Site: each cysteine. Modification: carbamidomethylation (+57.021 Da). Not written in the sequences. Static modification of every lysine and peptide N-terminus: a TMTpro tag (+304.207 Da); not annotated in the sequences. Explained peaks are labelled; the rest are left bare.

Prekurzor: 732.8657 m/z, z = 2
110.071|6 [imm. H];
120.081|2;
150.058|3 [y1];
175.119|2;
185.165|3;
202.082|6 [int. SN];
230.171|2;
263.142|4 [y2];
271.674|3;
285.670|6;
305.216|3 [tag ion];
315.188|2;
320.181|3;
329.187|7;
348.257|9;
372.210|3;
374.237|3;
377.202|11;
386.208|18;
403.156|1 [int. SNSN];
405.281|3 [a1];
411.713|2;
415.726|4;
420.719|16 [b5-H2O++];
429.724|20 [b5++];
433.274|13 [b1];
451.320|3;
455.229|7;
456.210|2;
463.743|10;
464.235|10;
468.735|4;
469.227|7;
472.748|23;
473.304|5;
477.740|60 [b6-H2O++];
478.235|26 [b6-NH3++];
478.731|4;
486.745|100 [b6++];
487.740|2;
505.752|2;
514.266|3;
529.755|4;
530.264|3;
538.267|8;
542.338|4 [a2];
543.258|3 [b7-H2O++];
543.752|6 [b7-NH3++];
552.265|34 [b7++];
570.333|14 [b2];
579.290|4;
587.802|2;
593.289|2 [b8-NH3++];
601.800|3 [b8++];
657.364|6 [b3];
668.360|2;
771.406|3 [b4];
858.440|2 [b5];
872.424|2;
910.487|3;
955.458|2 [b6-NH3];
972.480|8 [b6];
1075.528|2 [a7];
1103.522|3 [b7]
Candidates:
- QHSNSNMVIM 0.99
Mods: only the fixed ones; Precursor error: -1.2 ppm; Share of listed intensity explained: 65%; Backbone bonds with an ion: 9 of 9; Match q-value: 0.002; Source protein: Ras-related protein Rab-2A (RAB2A, P61019); Protein's organism: Homo sapiens; Cleavage: one end was not made by the enzyme

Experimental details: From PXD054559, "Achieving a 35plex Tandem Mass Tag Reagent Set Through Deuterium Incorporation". The biological source of the sample is Homo sapiens. The sample: material: cells. Proteolytic enzyme: trypsin. Precursor fragmentation: HCD.